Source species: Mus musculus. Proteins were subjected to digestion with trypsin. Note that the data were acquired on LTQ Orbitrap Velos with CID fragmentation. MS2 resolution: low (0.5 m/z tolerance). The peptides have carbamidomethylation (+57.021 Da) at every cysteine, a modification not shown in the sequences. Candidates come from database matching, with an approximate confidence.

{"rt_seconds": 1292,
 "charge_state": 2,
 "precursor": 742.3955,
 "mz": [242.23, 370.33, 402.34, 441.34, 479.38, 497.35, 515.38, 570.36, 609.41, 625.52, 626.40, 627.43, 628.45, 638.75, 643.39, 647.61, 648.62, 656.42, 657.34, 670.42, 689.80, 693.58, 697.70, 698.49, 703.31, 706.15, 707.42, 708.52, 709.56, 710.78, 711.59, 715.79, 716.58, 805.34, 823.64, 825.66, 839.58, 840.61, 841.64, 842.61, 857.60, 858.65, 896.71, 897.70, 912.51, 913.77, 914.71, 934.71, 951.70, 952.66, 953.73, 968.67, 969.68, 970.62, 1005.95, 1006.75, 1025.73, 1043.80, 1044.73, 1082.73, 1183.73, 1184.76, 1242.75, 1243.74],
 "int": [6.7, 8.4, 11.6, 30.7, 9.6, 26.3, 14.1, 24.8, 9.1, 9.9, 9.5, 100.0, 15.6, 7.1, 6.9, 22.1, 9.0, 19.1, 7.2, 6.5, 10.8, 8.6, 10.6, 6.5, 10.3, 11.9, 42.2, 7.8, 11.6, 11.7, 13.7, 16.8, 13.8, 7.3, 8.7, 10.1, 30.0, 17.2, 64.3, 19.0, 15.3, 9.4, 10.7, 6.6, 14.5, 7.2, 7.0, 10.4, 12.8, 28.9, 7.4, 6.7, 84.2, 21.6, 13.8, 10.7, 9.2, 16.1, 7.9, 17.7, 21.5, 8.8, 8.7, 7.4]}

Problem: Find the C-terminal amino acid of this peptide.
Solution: The residue is lysine (K).

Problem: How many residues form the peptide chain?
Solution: Peptide length = 14 residues.

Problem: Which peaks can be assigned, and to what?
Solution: y2 +SK[+8.0142] (242.23); y3 +Q (370.33); y4 +A (441.34); y5 +E (570.36); y6 +G (627.43); y8 +TL (841.64); y9 +Q (969.68); y10 +L (1082.73); y11 +T (1183.73); y12²⁺ +Q (656.42); b4 (402.34); b5 +L (515.38); b6 +Q (643.39); b8 +TL (857.60); b12 (1242.75); y6-H2O (609.41); b5-H2O (497.35); b6-H2O (625.52); b8-H2O (839.58); b10-H2O (1025.73); y6 isotope (628.45); b8-H2O isotope (840.61); y8 isotope (842.61); b8 isotope (858.65); y9 isotope (970.62); y11 isotope (1184.76); b12 isotope (1243.74)

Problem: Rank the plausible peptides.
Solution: ATQTLQTLGEAQSK[+8.0142]
Confidence in the match: near certain
Alternative assignments: none